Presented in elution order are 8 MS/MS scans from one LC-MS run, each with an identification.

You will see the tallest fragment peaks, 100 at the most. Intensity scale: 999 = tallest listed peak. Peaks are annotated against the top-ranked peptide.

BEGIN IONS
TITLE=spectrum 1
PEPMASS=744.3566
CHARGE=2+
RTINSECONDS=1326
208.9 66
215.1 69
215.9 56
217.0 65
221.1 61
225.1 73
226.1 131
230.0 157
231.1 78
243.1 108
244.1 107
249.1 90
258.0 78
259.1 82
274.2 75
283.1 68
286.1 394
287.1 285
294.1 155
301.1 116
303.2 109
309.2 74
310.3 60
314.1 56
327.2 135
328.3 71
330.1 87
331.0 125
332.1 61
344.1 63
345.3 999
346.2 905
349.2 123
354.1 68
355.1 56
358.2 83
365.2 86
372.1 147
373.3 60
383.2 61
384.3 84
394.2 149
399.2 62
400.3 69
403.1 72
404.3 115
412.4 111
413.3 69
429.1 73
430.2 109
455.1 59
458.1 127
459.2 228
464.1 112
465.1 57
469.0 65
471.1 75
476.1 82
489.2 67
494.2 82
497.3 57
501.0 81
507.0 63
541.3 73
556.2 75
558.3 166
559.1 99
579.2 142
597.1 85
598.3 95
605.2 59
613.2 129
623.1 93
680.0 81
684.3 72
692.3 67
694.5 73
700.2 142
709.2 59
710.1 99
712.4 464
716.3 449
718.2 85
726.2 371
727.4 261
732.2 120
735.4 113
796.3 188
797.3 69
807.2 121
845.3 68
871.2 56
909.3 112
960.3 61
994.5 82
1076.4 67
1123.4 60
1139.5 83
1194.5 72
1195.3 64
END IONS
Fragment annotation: 303.2: y(3) +GVK | 404.3: y(4) +T | 796.3: y(8) | 909.3: y(9) +I | 1139.5: y(11) +DD | 716.3: y(13)(2+) +KY | 349.2: b(3) +GKY | 464.1: b(4) +D | 579.2: b(5) +D | 692.3: b(6) +I | 286.1: y(3)-17 | 331.0: b(3)-18 | 732.2: b(7)-17 | 735.4: parent-18(2+) | 797.3: y(8) isotope
Sequence: GKYDDIGTSM(+15.99)TGVK (99%)
PTMs: oxidation on M10
Chemical formula: C62H102N16O24S
Explained intensity: 19%
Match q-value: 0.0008
Taxon: Bacillus subtilis
Observed mass: 1486.699 Da

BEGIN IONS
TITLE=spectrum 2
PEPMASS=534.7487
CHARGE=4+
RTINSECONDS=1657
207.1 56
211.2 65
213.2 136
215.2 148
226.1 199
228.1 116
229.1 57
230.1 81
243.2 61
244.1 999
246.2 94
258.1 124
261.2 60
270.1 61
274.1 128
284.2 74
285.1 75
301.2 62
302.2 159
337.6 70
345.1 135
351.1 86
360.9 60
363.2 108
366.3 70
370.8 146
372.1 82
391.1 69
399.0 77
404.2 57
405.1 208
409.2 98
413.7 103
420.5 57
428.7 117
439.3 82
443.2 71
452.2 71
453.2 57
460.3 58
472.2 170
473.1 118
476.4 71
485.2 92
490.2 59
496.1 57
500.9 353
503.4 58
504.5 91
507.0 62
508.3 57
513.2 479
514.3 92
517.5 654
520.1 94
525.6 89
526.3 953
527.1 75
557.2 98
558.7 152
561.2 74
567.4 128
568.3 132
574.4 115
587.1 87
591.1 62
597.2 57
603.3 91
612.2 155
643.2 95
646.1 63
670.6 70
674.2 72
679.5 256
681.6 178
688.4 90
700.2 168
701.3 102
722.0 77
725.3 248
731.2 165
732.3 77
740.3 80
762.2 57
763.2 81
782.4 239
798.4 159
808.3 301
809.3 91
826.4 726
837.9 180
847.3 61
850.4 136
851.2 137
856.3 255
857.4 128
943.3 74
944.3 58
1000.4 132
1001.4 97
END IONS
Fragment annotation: 246.2: y(2) +VK | 409.2: y(3) +Y | 603.3: y(5) +GH | 943.3: y(9) | 1000.4: y(10) +G | 500.9: y(10)(2+) | 557.2: y(11)(2+) +I | 215.2: b(2) +VD | 597.2: b(11)(2+) | 244.1: a(3) | 1001.4: y(10) isotope
Sequence: VDGEPC(+57.02)TTYIGPDGAGHYVK (99%)
PTMs: carbamidomethylation on C6
Chemical formula: C93H138N24O32S
Explained intensity: 16%
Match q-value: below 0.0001
Taxon: Bacillus subtilis
Observed mass: 2134.966 Da

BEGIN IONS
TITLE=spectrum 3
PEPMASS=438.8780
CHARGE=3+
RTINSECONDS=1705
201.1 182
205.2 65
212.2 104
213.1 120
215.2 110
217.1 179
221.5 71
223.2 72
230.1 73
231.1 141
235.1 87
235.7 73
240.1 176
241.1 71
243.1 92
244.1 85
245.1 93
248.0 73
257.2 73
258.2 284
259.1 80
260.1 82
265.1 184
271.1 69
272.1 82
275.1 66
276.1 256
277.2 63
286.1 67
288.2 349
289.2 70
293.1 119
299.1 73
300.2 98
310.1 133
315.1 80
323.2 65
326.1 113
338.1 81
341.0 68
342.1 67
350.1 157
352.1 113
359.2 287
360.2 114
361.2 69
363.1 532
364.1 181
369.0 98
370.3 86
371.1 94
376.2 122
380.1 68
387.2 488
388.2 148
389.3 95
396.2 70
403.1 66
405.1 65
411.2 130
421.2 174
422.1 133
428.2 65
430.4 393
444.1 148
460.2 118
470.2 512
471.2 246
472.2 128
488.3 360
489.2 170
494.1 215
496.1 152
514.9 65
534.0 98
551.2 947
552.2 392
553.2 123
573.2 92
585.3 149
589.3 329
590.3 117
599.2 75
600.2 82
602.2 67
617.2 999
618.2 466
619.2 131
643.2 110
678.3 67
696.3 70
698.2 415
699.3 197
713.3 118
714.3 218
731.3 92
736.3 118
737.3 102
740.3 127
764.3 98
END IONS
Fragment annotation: 363.1: y(3) +SEK | 494.1: y(4) +M | 551.2: y(5) +G | 698.2: y(6) +F | 288.2: b(2) +RM | 387.2: b(3) +V | 488.3: b(4) +T | 617.2: b(5) +E | 764.3: b(6) +F | 411.2: b(7)(2+) +G | 470.2: b(4)-18 | 599.2: b(5)-18 | 260.1: a(2) | 359.2: a(3) | 276.1: y(2) or y(5)(2+) | 364.1: y(3) isotope | 388.2: b(3) isotope | 552.2: y(5) isotope | 618.2: b(5) isotope | 699.3: y(6) isotope
Sequence: RMVTEFGMSEK (99%)
PTMs: none
Chemical formula: C55H91N15O18S2
Explained intensity: 44%
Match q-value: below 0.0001
Taxon: Bacillus subtilis
Observed mass: 1313.612 Da

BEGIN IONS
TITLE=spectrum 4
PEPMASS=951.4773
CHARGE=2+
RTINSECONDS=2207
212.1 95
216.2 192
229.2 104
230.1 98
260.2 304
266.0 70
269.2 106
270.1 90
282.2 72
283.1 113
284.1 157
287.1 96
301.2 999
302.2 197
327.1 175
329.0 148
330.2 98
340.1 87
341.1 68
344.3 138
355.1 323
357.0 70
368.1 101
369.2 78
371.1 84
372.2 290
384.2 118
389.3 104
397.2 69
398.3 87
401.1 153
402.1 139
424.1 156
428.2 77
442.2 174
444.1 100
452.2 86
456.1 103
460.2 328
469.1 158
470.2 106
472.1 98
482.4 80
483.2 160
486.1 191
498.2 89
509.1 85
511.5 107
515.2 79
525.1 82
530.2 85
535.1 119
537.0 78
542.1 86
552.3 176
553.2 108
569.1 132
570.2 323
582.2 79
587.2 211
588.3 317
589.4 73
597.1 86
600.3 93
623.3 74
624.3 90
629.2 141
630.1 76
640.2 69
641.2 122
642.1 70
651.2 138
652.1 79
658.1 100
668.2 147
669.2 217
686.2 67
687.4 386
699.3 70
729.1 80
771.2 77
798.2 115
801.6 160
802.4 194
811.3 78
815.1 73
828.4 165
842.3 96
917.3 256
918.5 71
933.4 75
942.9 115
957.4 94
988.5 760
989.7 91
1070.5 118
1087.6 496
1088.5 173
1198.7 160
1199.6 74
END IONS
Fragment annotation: 260.2: y(2) +LK | 389.3: y(3) +E | 460.2: y(4) +A | 588.3: y(5) +K | 687.4: y(6) +V | 802.4: y(7) +D | 917.3: y(8) +D | 988.5: y(9) +A | 1087.6: y(10) +V | 301.2: b(3) +AND | 486.1: b(5) +AN | 587.2: b(6) +T | 686.2: b(7) +V | 371.1: y(3)-18 | 442.2: y(4)-18 | 283.1: b(3)-18 | 355.1: b(4)-17 | 469.1: b(5)-17 | 569.1: b(6)-18 | 570.2: b(6)-17 | 668.2: b(7)-18 | 669.2: b(7)-17 | 798.2: b(8)-17 | 372.2: b(4) or y(3)-17 | 589.4: y(5) isotope | 918.5: y(8) isotope | 1088.5: y(10) isotope
Sequence: ANDANTVEVADDVKAELK (99%)
PTMs: none
Chemical formula: C79H132N22O32
Explained intensity: 48%
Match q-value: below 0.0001
Taxon: Bacillus subtilis
Observed mass: 1900.940 Da

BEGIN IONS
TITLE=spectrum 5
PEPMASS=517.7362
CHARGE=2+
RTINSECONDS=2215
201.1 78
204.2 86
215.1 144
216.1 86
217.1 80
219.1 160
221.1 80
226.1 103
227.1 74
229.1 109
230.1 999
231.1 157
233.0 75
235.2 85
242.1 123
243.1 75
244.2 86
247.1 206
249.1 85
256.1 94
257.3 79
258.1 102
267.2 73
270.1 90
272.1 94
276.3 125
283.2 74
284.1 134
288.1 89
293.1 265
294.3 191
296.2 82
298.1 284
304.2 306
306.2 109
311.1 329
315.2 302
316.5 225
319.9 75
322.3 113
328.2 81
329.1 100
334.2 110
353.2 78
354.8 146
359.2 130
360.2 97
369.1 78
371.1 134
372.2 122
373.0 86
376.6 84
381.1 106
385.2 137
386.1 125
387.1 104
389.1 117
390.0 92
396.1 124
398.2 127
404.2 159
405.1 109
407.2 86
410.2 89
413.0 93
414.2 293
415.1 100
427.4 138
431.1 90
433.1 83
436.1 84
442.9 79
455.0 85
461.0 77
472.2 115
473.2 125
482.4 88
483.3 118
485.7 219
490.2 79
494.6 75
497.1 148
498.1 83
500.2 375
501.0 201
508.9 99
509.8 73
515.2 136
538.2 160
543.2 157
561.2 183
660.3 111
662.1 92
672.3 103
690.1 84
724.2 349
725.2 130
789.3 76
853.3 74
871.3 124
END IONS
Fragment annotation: 311.1: y(2) +EY | 410.2: y(3) +V | 538.2: y(4) +K | 871.3: y(6) +M(+15.99)W | 497.1: b(3) +YM(+15.99)W | 724.2: y(5) or b(5) | 508.9: parent-18(2+)
Sequence: YM(+15.99)WKVEY (90%)
PTMs: oxidation on M2
Chemical formula: C50H67N9O13S
Explained intensity: 10%
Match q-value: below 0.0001
Taxon: Bacillus subtilis
Observed mass: 1033.458 Da

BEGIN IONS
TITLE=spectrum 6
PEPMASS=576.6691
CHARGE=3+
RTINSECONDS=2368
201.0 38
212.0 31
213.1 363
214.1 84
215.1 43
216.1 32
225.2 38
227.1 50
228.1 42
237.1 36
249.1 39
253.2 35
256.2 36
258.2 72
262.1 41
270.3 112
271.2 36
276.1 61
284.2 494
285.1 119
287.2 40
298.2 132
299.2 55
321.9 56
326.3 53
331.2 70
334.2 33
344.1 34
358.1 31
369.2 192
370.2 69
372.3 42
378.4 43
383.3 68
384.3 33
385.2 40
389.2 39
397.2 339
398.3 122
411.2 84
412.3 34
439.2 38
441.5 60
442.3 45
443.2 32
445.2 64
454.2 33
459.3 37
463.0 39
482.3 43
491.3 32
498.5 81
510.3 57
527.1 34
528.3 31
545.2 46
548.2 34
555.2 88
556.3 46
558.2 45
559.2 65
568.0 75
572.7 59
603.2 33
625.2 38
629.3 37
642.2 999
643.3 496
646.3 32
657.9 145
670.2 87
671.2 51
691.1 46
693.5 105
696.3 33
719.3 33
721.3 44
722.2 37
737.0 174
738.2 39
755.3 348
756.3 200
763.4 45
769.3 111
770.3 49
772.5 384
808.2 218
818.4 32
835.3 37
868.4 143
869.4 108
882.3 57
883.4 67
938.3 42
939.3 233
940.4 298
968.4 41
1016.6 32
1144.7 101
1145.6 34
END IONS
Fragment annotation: 276.1: y(2) +EK | 389.2: y(3) +L | 1016.6: y(9) | 1144.7: y(11) +GA | 657.9: y(13)(2+) +GI | 693.5: y(14)(2+) +A | 737.0: y(15)(2+) +S | 772.5: y(16)(2+) +A | 808.2: y(17)(2+) +A | 256.2: b(3) +LAA | 670.2: b(15)(2+) | 1145.6: y(11) isotope
Sequence: LAASAGIGAAKVDTILEK (90%)
PTMs: none
Chemical formula: C76H134N20O25
Explained intensity: 15%
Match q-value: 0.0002
Taxon: Bacillus subtilis
Observed mass: 1726.985 Da

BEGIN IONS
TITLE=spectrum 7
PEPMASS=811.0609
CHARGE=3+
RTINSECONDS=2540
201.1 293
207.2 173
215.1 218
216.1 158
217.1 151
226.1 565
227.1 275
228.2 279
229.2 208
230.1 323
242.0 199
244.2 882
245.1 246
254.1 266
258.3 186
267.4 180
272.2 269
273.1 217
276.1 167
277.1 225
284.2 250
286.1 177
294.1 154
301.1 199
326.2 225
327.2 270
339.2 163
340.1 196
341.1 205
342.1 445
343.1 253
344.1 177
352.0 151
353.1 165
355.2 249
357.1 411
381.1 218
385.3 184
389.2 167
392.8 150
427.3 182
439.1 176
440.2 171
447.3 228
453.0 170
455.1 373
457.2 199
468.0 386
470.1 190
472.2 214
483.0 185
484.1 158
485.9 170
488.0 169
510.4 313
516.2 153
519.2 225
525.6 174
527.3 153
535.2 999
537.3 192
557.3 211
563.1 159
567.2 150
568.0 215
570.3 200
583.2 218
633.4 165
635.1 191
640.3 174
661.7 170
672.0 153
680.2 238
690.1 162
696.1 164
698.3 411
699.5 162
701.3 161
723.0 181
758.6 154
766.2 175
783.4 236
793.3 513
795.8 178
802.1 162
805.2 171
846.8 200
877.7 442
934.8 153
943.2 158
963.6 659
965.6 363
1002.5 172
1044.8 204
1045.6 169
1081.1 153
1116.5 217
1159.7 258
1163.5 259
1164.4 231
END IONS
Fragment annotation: 510.4: y(10)(2+) | 568.0: y(11)(2+) +D | 795.8: y(15)(2+) | 877.7: y(16)(2+) +Y | 963.6: y(18)(2+) +GD | 1159.7: y(22)(2+) | 201.1: b(2) +IS | 272.2: b(3) +A | 563.1: b(6) +AYG | 244.2: a(3)
Sequence: ISAAYGDYQTNIDGVFAAGDARR (90%)
PTMs: none
Chemical formula: C105H159N31O36
Explained intensity: 15%
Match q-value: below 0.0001
Taxon: Bacillus subtilis
Observed mass: 2430.161 Da

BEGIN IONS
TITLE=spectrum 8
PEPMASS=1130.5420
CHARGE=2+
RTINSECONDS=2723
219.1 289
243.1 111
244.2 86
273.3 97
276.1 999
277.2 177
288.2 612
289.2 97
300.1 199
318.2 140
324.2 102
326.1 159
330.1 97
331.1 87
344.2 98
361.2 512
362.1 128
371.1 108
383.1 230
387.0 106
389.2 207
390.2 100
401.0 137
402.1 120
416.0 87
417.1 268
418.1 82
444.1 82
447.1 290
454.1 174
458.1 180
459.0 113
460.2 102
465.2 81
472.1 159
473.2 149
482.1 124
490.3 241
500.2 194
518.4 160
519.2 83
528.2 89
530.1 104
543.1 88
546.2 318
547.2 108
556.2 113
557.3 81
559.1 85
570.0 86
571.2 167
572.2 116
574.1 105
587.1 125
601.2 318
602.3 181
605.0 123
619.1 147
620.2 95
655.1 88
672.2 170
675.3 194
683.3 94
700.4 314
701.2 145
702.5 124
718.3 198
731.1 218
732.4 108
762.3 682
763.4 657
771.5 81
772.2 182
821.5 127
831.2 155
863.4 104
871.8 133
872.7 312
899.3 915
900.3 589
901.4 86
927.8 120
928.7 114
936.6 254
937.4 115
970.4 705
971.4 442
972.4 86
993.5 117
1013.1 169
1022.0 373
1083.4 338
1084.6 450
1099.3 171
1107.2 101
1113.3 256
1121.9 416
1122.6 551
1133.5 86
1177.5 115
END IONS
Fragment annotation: 288.2: y(2) +LR | 417.1: y(3) +E | 546.2: y(4) +E | 675.3: y(5) +E | 762.3: y(6) +S | 899.3: y(7) +H | 970.4: y(8) +A | 1083.4: y(9) +L | 821.5: y(14)(2+) | 219.1: b(2) +AF | 276.1: b(3) +G | 389.2: b(4) +L | 518.4: b(5) +E | 619.1: b(6) +T | 718.3: b(7) +V | 1177.5: b(11) | 371.1: b(4)-18 | 500.2: b(5)-18 | 601.2: b(6)-18 | 700.4: b(7)-18 | 361.2: a(4) | 490.3: a(5) | 418.1: y(3) isotope | 547.2: y(4) isotope | 701.2: b(7)-18 isotope | 900.3: y(7) isotope | 971.4: y(8) isotope
Sequence: AFGLETVSENELAHSEEELR (99%)
PTMs: none
Chemical formula: C96H150N26O37
Explained intensity: 45%
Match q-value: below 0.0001
Taxon: Bacillus subtilis
Observed mass: 2259.069 Da

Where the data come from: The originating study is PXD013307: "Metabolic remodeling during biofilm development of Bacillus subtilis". The sample analysed here came from Bacillus subtilis subsp. subtilis NCIB 3610 = ATCC 6051 = DSM 10. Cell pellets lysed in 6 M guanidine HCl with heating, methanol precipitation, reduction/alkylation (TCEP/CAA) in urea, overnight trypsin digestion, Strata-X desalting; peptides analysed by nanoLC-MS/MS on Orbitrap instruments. The sample: strain: NCIB 3610; material: pellicle biofilm cells; time: 28 h. Peptides were produced with trypsin as the protease. Fragmentation | HCD. MS2 resolution: low (0.5 m/z tolerance).